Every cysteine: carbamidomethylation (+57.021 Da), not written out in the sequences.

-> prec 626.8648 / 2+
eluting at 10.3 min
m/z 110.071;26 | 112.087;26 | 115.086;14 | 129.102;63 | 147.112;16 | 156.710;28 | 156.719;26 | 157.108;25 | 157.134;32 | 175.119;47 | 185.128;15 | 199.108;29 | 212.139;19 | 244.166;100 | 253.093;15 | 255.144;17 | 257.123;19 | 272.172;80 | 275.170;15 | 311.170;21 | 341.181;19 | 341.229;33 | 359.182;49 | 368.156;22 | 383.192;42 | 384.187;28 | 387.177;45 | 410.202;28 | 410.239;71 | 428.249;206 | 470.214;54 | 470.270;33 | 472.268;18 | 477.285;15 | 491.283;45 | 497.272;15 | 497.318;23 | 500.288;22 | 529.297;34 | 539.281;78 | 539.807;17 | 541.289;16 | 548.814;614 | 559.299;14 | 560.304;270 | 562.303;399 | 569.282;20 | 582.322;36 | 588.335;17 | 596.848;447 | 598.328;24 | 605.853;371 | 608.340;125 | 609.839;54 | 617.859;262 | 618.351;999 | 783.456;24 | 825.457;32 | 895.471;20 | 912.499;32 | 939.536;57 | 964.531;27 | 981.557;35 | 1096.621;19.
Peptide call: ALREQLNRPR (99%)
Modifications: none; Elemental formula: C52H93N21O15; Calculated mass: 1251.7160 Da; Intensity explained: 34%; Backbone bonds with an ion: 7 of 9; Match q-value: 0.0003; Protein: Small ribosomal subunit protein mS34 (MRPS34, P82930); Protein positions: 20-29; Protein's organism: Homo sapiens; Order not fixed by the main ion series: A1-L2, L6-N7
What each peak is: 112.087 imm(R-NH3); 157.108 y1-H2O; 157.134 a2; 175.119 y1; 185.128 b2; 255.144 y2-NH3; 272.172 y2; 341.229 b3; 470.270 b4; 491.283 b8^2+; 539.807 b9^2+; 598.328 b5; 617.859 parent-H2O^2+; 618.351 parent-NH3^2+; 783.456 y6; 825.457 b7; 895.471 y7-NH3; 912.499 y7; 964.531 b8-NH3; 981.557 b8

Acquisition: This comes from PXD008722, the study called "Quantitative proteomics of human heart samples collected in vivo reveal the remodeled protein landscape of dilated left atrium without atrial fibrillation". Biological source: Homo sapiens. The sample: material: right atrium biopsy; clinical group: mitral valve regurgitation; fraction: 10. The enzyme used for digestion was trypsin. The fragmentation method was HCD, and the measurements were made on Q Exactive.